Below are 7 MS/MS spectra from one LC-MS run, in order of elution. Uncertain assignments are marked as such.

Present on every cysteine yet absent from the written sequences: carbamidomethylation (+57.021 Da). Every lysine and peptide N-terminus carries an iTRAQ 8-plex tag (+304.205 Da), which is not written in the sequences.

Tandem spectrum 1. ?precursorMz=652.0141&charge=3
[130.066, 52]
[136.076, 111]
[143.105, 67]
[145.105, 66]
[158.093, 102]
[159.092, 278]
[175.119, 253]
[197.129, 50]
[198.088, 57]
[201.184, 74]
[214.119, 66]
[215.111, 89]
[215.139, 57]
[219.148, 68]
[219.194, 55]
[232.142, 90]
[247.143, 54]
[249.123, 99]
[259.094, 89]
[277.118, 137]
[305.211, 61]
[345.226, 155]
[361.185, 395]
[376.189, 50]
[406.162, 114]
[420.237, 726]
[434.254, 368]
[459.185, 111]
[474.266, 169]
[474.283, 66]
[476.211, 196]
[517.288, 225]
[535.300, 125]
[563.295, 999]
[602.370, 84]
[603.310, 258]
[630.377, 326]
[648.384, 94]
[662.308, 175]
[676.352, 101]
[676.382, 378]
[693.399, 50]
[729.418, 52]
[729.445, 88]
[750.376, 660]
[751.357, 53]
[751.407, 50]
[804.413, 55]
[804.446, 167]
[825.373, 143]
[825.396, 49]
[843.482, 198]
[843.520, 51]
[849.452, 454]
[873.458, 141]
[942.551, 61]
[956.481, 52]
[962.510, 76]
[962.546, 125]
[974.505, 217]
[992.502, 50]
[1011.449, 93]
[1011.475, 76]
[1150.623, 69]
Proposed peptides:
  EELQSTLVFEEIGR - 0.99
Calculated monoisotopic mass: 1953.0362 Da
Neutral mass: 1953.020 Da
Labelled peaks:
  158.093 y1-NH3
  175.119 y1
  197.129 int TL-H2O
  215.111 y2-NH3
  215.139 int TL
  219.148 int VF-CO
  232.142 y2
  247.143 int VF
  249.123 int FE-CO
  259.094 int EE
  277.118 int FE
  305.211 whole tag
  345.226 y3
  376.189 int VFE
  406.162 int FEE
  434.254 b1
  474.266 y4
  535.300 a2
  563.295 b2
  603.310 y5
  648.384 a3
  676.382 b3
  750.376 y6
  804.446 b4
  849.452 y7
  873.458 b5-H2O
  962.546 y8
  974.505 b6-H2O
  992.502 b6
  1150.623 y10

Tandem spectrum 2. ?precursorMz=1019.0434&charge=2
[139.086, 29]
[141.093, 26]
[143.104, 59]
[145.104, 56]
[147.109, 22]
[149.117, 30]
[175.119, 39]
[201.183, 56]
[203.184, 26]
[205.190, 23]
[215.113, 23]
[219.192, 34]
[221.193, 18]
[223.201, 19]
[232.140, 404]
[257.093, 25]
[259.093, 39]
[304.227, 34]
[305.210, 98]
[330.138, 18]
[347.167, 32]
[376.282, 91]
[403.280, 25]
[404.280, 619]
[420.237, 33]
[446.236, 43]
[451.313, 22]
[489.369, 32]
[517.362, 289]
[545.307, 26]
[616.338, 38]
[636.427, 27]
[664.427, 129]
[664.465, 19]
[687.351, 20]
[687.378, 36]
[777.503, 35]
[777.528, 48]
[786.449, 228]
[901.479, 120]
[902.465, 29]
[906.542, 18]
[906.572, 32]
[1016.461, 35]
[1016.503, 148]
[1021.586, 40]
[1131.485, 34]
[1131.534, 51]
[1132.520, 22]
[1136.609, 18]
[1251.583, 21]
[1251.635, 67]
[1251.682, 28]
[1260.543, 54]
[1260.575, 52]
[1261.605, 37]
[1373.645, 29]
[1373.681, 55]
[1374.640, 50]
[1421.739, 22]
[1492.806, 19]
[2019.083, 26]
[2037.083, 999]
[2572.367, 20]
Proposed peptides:
  VIFLEDDDVAAVVDGR - 0.99
Calculated monoisotopic mass: 2036.0733 Da
Neutral mass: 2036.072 Da
Labelled peaks:
  175.119 y1
  215.113 y2-NH3
  232.140 y2
  305.210 whole tag
  330.138 y3-NH3
  347.167 y3
  376.282 a1
  404.280 b1
  446.236 y4
  489.369 a2
  517.362 b2
  545.307 y5
  616.338 y6
  636.427 a3
  664.427 b3
  687.378 y7
  777.528 b4
  786.449 y8
  901.479 y9
  906.572 b5
  1016.503 y10
  1021.586 b6
  1131.534 y11
  1136.609 b7
  1251.635 b8
  1260.575 y12
  1373.645 y13
  1421.739 b10
  1492.806 b11
  2037.083 prec

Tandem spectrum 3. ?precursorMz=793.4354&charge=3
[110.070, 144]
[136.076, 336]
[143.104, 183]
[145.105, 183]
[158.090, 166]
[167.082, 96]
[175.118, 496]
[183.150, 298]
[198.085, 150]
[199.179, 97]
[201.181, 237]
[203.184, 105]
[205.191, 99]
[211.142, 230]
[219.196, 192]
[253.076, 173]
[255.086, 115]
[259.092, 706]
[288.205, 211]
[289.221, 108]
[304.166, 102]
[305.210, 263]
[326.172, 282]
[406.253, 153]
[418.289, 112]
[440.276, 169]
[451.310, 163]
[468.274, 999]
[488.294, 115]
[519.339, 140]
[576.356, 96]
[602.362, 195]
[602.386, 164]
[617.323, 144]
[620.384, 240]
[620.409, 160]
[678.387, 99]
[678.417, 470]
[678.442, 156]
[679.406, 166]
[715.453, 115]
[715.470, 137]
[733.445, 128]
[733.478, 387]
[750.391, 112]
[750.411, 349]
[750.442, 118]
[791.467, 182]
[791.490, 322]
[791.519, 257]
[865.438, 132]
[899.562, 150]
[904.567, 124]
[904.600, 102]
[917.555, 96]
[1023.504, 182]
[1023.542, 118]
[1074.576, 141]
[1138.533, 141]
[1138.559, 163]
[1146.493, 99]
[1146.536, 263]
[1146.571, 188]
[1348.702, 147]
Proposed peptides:
  YPLLLQSIGQNTEELAER - 0.90
Calculated monoisotopic mass: 2377.2796 Da
Neutral mass: 2377.284 Da
Labelled peaks:
  136.076 imm Y
  158.090 y1-NH3
  175.118 y1
  304.166 y2
  305.210 whole tag
  440.276 a1
  468.274 b1
  617.323 y5
  678.417 b3
  791.490 b4
  904.567 b5
  1146.536 y10

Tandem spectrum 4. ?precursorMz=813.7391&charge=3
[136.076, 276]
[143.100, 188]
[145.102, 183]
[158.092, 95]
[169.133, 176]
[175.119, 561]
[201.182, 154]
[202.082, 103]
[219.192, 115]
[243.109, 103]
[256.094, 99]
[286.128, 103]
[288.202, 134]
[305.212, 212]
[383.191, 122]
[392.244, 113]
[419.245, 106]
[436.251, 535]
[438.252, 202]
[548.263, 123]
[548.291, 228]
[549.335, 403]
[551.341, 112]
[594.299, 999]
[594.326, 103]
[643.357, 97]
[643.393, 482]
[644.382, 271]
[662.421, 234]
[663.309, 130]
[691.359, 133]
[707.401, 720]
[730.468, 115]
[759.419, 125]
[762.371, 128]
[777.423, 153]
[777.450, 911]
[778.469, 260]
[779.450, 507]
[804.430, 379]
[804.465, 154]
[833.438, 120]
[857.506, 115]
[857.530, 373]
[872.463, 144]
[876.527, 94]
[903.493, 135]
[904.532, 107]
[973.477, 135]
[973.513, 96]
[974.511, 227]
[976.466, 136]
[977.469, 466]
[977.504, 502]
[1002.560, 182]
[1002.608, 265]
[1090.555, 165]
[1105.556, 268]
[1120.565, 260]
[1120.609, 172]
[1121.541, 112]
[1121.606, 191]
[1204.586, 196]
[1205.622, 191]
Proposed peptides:
  SSDPLGDTASNLGSAVDELMR - 0.99
Calculated monoisotopic mass: 2438.1902 Da
Neutral mass: 2438.195 Da
Labelled peaks:
  158.092 y1-NH3
  175.119 y1
  305.212 whole tag
  383.191 int DPLG
  392.244 b1
  419.245 y3
  548.291 y4
  594.299 b3
  663.309 y5
  691.359 b4
  762.371 y6
  804.430 b5
  977.469 y9
  1090.555 y10
  1204.586 y11

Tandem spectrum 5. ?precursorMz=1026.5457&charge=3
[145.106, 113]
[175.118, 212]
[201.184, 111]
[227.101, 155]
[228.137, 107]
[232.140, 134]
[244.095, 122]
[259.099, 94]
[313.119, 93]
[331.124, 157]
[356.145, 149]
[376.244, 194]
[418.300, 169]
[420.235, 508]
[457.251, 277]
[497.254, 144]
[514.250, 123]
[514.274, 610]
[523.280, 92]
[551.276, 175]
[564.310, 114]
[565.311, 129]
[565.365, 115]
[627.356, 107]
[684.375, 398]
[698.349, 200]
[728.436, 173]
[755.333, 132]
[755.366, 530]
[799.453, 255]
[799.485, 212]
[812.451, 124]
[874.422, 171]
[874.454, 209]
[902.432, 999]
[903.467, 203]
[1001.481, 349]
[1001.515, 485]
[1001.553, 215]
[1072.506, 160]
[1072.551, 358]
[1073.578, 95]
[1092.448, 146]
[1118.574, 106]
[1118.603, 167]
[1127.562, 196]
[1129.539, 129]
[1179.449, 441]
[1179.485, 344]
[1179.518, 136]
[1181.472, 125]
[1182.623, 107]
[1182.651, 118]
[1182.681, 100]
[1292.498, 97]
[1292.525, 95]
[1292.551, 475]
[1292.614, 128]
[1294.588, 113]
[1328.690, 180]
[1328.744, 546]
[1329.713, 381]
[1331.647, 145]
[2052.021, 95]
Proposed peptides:
  LFYAPTAGGPEELVPIPGNTNYAILR - 0.90
Calculated monoisotopic mass: 3076.6540 Da
Neutral mass: 3076.615 Da
Labelled peaks:
  175.118 y1
  418.300 b1
  565.365 b2
  728.436 b3
  799.453 b4
  1118.603 y10
  1182.651 b9
  1328.744 y12

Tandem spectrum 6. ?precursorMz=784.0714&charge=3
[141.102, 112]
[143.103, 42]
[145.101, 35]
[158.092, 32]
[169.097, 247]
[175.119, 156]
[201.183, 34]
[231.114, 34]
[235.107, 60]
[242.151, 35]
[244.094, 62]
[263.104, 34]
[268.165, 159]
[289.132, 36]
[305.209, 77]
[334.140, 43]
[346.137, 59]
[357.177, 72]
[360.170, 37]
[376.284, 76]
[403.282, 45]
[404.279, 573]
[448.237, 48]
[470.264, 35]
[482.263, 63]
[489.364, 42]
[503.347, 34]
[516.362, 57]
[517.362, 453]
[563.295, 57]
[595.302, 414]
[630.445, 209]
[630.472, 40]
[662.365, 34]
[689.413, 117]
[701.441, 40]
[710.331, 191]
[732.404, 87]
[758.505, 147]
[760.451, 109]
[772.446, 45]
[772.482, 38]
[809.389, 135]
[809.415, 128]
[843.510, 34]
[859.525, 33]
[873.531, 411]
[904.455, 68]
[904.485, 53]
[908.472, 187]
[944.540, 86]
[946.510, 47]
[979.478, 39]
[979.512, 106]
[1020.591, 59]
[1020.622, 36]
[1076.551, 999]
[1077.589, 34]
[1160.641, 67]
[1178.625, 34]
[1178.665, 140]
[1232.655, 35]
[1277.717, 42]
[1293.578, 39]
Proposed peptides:
  VVADAVETGEEDVIMEALR - 0.90
Calculated monoisotopic mass: 2349.2040 Da
Neutral mass: 2349.192 Da
Labelled peaks:
  158.092 y1-NH3
  175.119 y1
  376.284 a1
  404.279 b1
  470.264 y4-H2O
  503.347 b2
  689.413 b4
  732.404 y6
  760.451 b5
  859.525 b6
  946.510 y8

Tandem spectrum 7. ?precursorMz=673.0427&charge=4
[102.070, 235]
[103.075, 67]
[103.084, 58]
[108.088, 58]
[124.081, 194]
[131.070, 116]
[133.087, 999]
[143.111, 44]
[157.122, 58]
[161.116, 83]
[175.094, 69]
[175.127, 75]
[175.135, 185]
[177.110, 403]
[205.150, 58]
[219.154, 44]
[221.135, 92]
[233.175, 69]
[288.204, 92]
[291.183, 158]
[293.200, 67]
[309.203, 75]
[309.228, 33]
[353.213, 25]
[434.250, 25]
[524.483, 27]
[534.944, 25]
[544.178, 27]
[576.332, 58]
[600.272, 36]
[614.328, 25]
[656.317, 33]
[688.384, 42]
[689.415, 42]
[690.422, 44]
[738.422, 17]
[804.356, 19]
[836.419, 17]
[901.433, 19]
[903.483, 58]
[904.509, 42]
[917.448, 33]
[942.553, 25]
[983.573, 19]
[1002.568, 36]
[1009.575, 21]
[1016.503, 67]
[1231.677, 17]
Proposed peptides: no confident match
Neutral mass: 2688.142 Da

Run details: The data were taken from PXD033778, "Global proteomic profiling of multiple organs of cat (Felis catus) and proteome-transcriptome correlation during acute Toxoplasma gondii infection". Origin (species): Felis catus. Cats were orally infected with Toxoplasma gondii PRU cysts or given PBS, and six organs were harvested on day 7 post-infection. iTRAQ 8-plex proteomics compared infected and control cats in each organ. Protein cleavage by trypsin. The experiment used TripleTOF 5600 as its mass spectrometer.